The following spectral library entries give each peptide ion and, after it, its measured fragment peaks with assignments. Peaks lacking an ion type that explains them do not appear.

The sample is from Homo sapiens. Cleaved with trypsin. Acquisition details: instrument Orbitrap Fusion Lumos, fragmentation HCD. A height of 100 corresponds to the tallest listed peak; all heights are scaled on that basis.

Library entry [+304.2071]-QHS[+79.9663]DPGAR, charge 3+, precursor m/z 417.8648
> 110.071/75 "imm(H)"
> 112.087/12 "imm(R-NH3)"
> 155.081/7 "int(PG)"
> 157.108/10 "y1-H2O"
> 158.092/11 "y1-NH3"
> 175.119/39 "y1"
> 226.118/5 "int(PGA)"
> 286.151/4 "y3-NH3"
> 303.178/5 "y3"
> 305.215/22 "tag ion"
> 377.694/7 "b4-H3PO4 2+"
> 383.204/12 "y4-NH3"
> 400.230/100 "y4"
> 405.278/9 "a1"
> 433.273/24 "b1"
Posterior probability: 99%